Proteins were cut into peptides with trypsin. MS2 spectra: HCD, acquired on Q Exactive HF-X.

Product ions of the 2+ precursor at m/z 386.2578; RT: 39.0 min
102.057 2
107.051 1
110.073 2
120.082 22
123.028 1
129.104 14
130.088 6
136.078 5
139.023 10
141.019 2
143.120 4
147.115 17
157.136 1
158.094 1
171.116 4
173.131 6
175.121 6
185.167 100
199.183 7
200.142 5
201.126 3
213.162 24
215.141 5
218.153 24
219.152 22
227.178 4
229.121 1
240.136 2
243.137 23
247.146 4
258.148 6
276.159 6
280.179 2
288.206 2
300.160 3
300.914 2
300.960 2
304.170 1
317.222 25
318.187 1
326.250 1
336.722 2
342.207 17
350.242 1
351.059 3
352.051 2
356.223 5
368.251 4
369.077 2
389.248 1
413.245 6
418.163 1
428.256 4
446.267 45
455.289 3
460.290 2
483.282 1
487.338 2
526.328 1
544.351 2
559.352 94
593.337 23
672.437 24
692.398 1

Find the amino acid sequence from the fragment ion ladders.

In neutral form, the 2+ precursor at m/z 386.2578 has a mass of 770.501 Da.

y-ion ladder, read starting at the C-terminus, from H2O plus a proton (19.018):
y1 147.115: +128.097 = K
y2 218.153: +71.038 = A
y3 317.222: +99.069 = V
y4 446.267: +129.045 = E
y5 559.352: +113.085 = L/I
y6 672.437: +113.085 = L/I
Gap from the last y ion to MH+: 99.07 = V

b ions: N-terminus first, starting mass one proton (1.007):
b2 213.162: +212.155 = perhaps L/I + V (order unknown)
b3 326.250: +113.088 = L/I
b4 455.289: +129.039 = E
The whole peptide (MH+ - H2O) lies 298.21 above the last b ion, matching an unresolved gap

This spectrum was matched to VIIEVAK, which has a computed mass of 770.490 Da. The mass differences alone cannot distinguish L from I.

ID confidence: 99%
Ions assigned: 102.057 -> immonium E; 129.104 -> y1-H2O; 130.088 -> y1-NH3; 143.120 -> VA-CO internal; 147.115 -> y1; 171.116 -> VA internal; 185.167 -> a2; 199.183 -> II-CO internal; 200.142 -> y2-H2O; 201.126 -> y2-NH3; 213.162 -> b2; 215.141 -> IE-CO internal; 218.153 -> y2; 227.178 -> II internal; 229.121 -> EV internal; 243.137 -> IE internal; 280.179 -> y5^2; 300.160 -> EVA internal; 317.222 -> y3; 326.250 -> b3; 336.722 -> y6^2; 342.207 -> IEV internal; 356.223 -> IIE internal; 413.245 -> IEVA internal; 428.256 -> y4-H2O; 446.267 -> y4; 455.289 -> b4; 559.352 -> y5; 672.437 -> y6